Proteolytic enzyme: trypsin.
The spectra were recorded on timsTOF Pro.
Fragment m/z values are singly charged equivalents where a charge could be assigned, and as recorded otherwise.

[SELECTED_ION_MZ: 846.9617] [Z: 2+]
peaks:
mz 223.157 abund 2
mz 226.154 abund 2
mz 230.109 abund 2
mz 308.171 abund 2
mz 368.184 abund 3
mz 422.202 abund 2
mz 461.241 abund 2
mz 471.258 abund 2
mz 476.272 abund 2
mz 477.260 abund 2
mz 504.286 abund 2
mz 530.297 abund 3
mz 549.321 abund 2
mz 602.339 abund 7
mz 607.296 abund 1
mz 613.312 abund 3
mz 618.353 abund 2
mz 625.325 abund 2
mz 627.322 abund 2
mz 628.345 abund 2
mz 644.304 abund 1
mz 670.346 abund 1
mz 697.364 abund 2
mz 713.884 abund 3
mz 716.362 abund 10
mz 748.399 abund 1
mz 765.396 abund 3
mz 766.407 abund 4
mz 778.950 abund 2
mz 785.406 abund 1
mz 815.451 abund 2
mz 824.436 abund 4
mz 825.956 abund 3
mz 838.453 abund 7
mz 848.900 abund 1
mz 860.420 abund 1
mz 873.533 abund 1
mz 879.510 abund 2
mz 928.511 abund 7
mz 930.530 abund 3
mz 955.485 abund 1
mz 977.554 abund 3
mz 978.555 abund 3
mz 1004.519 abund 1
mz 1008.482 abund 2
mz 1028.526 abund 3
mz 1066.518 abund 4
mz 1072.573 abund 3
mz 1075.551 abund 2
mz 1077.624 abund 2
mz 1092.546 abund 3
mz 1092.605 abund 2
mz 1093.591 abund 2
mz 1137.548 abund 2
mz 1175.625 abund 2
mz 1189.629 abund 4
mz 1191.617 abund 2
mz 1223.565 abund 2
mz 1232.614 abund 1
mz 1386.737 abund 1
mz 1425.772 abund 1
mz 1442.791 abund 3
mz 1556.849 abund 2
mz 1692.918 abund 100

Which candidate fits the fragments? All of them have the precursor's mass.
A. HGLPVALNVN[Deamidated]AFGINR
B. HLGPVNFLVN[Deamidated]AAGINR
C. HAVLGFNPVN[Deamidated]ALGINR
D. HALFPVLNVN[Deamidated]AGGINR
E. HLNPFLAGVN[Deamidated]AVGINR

B, that is, HLGPVNFLVN[Deamidated]AAGINR.

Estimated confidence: fairly confident
Peaks accounted for:
530.297	y5
716.362	y7
815.451	y8
928.511	y9
1189.629	y11
1442.791	y14
308.171	b3
504.286	b5
765.396	b7
977.554	b9
1092.605	b10
1425.772	y14-NH3
1075.551	b10-NH3
1386.737	b14-H2O
223.157	a2
838.453	prec-NH3²⁺
1692.918	prec
978.555	b9 isotope